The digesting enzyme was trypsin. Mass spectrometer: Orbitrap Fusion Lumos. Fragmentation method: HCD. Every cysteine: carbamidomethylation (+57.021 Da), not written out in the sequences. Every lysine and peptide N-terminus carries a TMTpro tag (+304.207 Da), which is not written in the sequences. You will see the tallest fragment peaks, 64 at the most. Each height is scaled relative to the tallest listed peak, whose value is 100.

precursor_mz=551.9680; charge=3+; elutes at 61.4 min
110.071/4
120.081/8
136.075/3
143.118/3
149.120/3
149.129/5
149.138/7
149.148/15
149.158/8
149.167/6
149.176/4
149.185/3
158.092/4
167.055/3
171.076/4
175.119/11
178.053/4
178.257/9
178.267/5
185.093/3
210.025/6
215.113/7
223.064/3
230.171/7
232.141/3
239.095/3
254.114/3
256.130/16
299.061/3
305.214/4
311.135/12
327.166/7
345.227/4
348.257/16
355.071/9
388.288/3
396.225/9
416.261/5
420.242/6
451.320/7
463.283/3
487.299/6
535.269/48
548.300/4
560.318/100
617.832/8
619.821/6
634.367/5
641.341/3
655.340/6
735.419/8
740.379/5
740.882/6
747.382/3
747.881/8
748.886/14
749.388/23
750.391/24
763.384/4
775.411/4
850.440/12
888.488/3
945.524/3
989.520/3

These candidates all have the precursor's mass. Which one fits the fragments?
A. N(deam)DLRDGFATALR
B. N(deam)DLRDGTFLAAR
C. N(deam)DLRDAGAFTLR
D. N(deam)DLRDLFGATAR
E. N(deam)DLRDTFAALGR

Which one? E, N(deam)DLRDTFAALGR. b and y ions matched in the spectrum: 8 for A, 8 for B, 8 for C, 8 for D and 14 for E.

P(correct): 99%
Peak identities:
175.12	y1
232.14	y2
345.23	y3
416.26	y4
487.30	y5
634.37	y6
735.42	y7
850.44	y8
560.32	y10^2
617.83	y11^2
420.24	b1
535.27	b2
619.82	b8^2
655.34	b9^2
158.09	y1-NH3
215.11	y2-NH3
989.52	y9-NH3
120.08	immonium F
305.21	cleaved tag